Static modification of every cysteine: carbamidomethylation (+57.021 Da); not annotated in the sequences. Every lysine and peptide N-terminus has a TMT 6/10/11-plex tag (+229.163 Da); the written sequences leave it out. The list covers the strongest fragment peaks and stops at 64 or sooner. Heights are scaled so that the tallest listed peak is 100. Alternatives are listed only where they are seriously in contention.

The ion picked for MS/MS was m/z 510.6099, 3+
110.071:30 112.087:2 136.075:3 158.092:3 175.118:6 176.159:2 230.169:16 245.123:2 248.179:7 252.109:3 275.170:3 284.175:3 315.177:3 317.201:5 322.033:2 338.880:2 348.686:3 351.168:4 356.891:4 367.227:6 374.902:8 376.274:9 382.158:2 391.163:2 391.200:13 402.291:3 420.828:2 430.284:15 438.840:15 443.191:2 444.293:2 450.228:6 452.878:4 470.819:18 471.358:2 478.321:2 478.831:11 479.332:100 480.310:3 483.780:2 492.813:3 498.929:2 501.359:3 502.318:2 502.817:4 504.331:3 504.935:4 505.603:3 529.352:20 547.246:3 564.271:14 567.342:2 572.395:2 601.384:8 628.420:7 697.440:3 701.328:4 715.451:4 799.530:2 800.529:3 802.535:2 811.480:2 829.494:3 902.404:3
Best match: SLVVSNHNSTSR (confidence 99%)
PTMs: only the fixed ones
Share of listed intensity explained: 38%
Bond coverage: 9 of 11
Protein's organism: Mus musculus
Order not fixed by the main ion series: S9-S11
Peak labels: 110.071: imm. H, 112.087: imm. R-NH3, 158.092: y1-NH3, 175.118: y1, 230.169: whole tag, 245.123: y2-NH3, 317.201: b1, 351.168: y6++, 402.291: a2, 430.284: b2, 443.191: y8-NH3++, 450.228: y4, 483.780: b7++, 501.359: a3, 504.935: p-NH3+++, 529.352: b3, 547.246: y5-NH3, 564.271: y5, 628.420: b4, 697.440: b5-H2O, 701.328: y6, 715.451: b5, 811.480: b6-H2O, 829.494: b6, 902.404: y8

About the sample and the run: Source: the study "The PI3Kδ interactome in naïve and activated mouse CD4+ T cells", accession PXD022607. Species of origin: Mus musculus. Experimental condition: material: CD4+ T cell blasts; extract: streptavidin affinity purification; mixed: p110δ-AviTag vs control pull-down, unstimulated vs TCR-stimulated. The sample was digested using trypsin. Instrument: Q Exactive Plus; fragmentation: HCD.